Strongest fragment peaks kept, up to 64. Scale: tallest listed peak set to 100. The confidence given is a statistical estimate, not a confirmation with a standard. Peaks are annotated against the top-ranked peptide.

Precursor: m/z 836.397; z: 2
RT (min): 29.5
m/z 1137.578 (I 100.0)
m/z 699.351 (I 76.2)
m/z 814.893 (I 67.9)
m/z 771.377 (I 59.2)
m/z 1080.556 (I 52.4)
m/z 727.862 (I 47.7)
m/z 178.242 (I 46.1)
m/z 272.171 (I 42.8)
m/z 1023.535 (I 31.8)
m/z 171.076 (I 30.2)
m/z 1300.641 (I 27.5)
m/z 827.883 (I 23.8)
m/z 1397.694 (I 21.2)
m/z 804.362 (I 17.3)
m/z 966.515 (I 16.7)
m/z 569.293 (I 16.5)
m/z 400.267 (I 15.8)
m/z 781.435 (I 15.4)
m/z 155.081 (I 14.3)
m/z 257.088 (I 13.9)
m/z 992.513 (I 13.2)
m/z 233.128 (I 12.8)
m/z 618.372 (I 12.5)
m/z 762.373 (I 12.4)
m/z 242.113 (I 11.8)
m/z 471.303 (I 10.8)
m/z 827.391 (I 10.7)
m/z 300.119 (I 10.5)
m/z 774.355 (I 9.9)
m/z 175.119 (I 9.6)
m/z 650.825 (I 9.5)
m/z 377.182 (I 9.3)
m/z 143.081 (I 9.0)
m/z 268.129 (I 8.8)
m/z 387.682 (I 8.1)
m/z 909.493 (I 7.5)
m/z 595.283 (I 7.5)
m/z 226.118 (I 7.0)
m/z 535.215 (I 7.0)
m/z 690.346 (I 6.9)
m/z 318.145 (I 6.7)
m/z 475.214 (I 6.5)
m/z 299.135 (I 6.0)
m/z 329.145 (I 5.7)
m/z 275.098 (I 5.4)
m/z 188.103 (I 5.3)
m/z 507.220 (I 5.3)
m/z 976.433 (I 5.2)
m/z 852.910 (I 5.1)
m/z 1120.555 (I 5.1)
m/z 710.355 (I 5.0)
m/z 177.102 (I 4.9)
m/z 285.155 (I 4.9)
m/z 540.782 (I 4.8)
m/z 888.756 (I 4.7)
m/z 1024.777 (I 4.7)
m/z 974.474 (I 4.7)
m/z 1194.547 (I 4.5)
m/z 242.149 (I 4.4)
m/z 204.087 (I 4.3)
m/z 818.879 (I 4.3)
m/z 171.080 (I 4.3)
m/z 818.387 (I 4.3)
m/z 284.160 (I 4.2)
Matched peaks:
m/z 155.081: internal-GP
m/z 175.119: y1
m/z 242.113: internal-SGP
m/z 257.088: b3-H2O
m/z 272.171: y2
m/z 275.098: b3
m/z 318.145: internal-GPY
m/z 400.267: y3
m/z 471.303: y4
m/z 507.220: a5
m/z 535.215: b5
m/z 540.782: y10++
m/z 569.293: y11++
m/z 618.372: y5
m/z 650.825: y12++
m/z 699.351: y13++
m/z 727.862: y14++
m/z 762.373: y15-H2O++
m/z 771.377: y15++
m/z 781.435: y6
m/z 827.391: precursor-H2O++
m/z 827.883: precursor-NH3++
m/z 909.493: y7
m/z 966.515: y8
m/z 1023.535: y9
m/z 1080.556: y10
m/z 1120.555: y11-NH3
m/z 1137.578: y11
m/z 1300.641: y12
m/z 1397.694: y13
What it could be:
* [+43.0058]-SSGPYGGGGQYFAKPR, 85%
PTMs: carbamylation on the N-terminus
Monoisotopic mass: 1670.7801 Da
Intensity explained: 66%
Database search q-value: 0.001
From protein: Heterogeneous nuclear ribonucleoprotein A1 (HNRNPA1, P09651)
Neutral mass: 1670.779 Da
Residues the ladder does not order: none

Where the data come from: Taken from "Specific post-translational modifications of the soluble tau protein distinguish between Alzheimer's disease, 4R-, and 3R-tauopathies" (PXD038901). organism=Homo sapiens. Recorded for this sample: material: post mortem brain cortex. Digestion of the proteins employed trypsin. Fragmentation by HCD; spectra measured on Orbitrap Fusion Lumos.